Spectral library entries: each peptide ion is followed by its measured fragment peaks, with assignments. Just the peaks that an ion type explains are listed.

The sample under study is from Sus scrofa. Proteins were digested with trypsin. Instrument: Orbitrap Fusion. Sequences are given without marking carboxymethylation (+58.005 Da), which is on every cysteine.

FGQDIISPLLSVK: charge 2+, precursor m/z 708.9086
• 147.11: 3 y1
• 186.09: 3 internal GQ
• 201.12: 3 internal IS
• 205.10: 6 b2
• 244.09: 7 internal QD
• 301.12: 9 internal GQD
• 333.16: 13 b3
• 333.22: 12 y3
• 357.18: 3 internal QDI
• 411.26: 4 internal IISP
• 414.20: 3 internal GQDI
• 430.18: 4 b4-H2O
• 431.16: 4 b4-NH3
• 446.30: 5 y4
• 448.19: 28 b4
• 533.28: 18 a5
• 543.26: 4 b5-H2O
• 544.24: 5 b5-NH3
• 561.27: 12 b5
• 597.86: 11 y11-H2O++
• 656.44: 25 y6
• 674.36: 4 b6
• 700.41: 3 precursor-NH3++
• 743.47: 64 y7
• 856.56: 100 y8
• 969.64: 23 y9
• 1084.67: 39 y10
• 1269.75: 5 y12
Confidence: firm, 99%

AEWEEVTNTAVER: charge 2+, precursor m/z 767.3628
• 159.09: 42 W immonium
• 173.09: 7 a2
• 175.12: 8 y1
• 201.09: 9 b2
• 259.09: 4 internal EE
• 288.14: 7 internal EW-CO
• 298.12: 5 internal EW-H2O
• 304.16: 8 y2
• 316.13: 20 internal EW
• 387.17: 14 b3
• 403.23: 8 y3
• 445.18: 19 internal EWE
• 474.27: 10 y4
• 488.22: 4 a4
• 516.21: 10 b4
• 575.32: 13 y5
• 645.26: 12 b5
• 658.82: 8 y11-NH3++
• 667.33: 5 y11++
• 689.36: 27 y6
• 744.33: 6 b6
• 772.40: 5 y7-H2O
• 773.39: 9 y7-NH3
• 790.41: 100 y7
• 872.46: 4 y8-NH3
• 889.48: 56 y8
• 1000.51: 8 y9-H2O
• 1018.52: 77 y9
• 1129.55: 7 y10-H2O
• 1147.57: 50 y10
• 1333.65: 12 y11
Confidence: firm, 99%